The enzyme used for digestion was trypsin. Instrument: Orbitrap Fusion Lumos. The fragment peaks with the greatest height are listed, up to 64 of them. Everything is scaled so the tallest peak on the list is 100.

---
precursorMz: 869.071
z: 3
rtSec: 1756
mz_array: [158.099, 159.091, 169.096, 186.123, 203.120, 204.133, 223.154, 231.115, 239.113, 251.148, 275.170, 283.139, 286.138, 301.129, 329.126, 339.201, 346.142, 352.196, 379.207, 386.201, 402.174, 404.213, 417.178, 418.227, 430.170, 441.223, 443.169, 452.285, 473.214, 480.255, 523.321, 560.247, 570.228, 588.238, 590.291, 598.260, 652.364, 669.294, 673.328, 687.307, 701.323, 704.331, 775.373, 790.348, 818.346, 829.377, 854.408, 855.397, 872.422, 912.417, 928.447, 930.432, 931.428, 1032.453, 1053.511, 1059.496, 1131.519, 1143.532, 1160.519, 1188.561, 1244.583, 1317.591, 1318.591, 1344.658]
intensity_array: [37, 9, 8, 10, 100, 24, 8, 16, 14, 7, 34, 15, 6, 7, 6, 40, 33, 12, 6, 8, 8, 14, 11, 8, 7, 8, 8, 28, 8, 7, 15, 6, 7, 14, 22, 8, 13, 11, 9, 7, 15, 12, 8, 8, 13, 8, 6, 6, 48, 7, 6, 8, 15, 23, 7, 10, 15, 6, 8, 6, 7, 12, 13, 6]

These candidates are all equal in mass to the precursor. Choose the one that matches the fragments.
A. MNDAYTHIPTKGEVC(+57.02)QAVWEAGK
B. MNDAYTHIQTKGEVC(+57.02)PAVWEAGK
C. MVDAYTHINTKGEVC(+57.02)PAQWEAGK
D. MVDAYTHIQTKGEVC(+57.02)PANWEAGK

D fits best. Match counts for b and y ions: 4 for A, 4 for B, 9 for C and 17 for D.

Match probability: 0.99
Peak annotations: imm(W) at 159.091, PA internal at 169.096, y2-H2O+ at 186.123, a2+ at 203.120, y2+ at 204.133, HI-CO internal at 223.154, b2+ at 231.115, TH internal at 239.113, HI internal at 251.148, y3+ at 275.170, PAN internal at 283.139, VDA internal at 286.138, NW internal at 301.129, C(+57.02)PA internal at 329.126, b3+ at 346.142, THI internal at 352.196, HIQ internal at 379.207, y4-H2O+ at 386.201, YTH internal at 402.174, y4+ at 404.213, b4+ at 417.178, NWE internal at 430.170, C(+57.02)PAN internal at 443.169, AYTH internal at 473.214, THIQ internal at 480.255, y5+ at 590.291, PANWE internal at 598.260, PANWEA internal at 669.294, b12++ at 673.328, y6-NH3+ at 687.307, y6+ at 704.331, y7+ at 775.373, a7+ at 790.348, b7+ at 818.346, y15-NH3++ at 829.377, y8-H2O+ at 854.408, y8-NH3+ at 855.397, y8+ at 872.422, b8+ at 931.428, y9+ at 1032.453, b9+ at 1059.496, y10+ at 1131.519, y12+ at 1317.591, y12+ iso1 at 1318.591